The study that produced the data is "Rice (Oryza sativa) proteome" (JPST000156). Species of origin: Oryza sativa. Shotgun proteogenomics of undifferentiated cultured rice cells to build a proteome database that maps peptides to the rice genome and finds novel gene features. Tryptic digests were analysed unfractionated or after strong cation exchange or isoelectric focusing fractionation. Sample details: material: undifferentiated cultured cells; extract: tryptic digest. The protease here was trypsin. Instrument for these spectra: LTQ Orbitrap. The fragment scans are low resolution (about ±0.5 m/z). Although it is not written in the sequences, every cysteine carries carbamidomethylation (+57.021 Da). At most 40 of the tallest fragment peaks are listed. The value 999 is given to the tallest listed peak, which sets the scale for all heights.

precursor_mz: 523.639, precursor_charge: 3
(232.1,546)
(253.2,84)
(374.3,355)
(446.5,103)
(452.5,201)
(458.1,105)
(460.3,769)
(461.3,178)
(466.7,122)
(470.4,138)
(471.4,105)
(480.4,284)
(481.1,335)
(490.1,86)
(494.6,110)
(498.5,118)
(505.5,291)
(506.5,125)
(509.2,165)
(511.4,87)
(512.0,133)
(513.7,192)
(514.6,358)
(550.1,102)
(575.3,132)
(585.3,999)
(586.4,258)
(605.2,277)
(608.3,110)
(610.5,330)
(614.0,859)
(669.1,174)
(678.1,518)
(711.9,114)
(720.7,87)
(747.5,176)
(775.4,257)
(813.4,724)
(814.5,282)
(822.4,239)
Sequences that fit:
1. TLKHNIDHPRPIK: 0.99
PTMs: none
Formula: C70H117N23O18
Share of listed intensity explained: 29%
Cleavages seen: 5 of 12
Neutral mass: 1567.895 Da
Residues whose order the peaks leave open: T1-L2, H4-D7, P9-I12
What each peak is: 614.0 -> y10^2+, 678.1 -> y11^2+, 374.3 -> y6^2+, 610.5 -> y5, 480.4 -> b4 or b8^2+, 822.4 -> b7, 747.5 -> y6, 669.1 -> y11-18^2+, 711.9 -> b12^2+